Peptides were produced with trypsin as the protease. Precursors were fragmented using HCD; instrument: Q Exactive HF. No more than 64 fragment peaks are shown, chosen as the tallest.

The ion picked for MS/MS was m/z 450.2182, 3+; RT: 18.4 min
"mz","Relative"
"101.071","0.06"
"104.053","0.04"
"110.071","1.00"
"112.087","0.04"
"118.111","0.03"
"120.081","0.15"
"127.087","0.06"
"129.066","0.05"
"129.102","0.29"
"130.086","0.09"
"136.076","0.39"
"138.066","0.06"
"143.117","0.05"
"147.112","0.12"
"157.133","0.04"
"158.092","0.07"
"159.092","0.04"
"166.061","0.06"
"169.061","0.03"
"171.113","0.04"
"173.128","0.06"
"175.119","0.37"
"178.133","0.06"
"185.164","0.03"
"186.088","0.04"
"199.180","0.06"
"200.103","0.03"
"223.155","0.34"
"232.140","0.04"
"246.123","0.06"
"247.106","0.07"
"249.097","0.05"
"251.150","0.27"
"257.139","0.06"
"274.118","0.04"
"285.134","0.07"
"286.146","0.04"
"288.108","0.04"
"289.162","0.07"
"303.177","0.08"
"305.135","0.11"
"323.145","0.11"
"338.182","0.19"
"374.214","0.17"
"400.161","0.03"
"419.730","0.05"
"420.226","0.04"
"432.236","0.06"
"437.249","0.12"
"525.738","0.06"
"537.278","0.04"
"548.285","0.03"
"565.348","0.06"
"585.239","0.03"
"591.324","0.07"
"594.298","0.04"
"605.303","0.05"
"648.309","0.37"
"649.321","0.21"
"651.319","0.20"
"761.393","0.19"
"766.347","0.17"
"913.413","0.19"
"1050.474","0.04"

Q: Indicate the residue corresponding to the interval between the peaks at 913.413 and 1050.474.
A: With a residue mass of 137.059, histidine (H) matches the gap of 137.061.

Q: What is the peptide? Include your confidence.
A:
* IGQHFDGGYAQR (prob. 0.99)

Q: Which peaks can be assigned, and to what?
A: 175.119 (y1), 303.177 (y2), 374.214 (y3), 537.278 (y4), 594.298 (y5), 651.319 (y6), 766.347 (y7), 913.413 (y8), 1050.474 (y9), 525.738 (y9²⁺), 171.113 (b2), 158.092 (y1-NH3), 143.117 (a2), 186.088 (GQ internal), 200.103 (AQ internal), 257.139 (HF-CO internal), 285.134 (HF internal), 323.145 (GQH internal), 400.161 (HFD internal), 101.071 (Q immonium), 110.071 (H immonium), 112.087 (R-NH3 immonium), 120.081 (F immonium), 136.076 (Y immonium)

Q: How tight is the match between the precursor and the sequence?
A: That is an error of +0.6 ppm, since the calculated m/z is 450.2179.

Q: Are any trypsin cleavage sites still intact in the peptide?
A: There are none.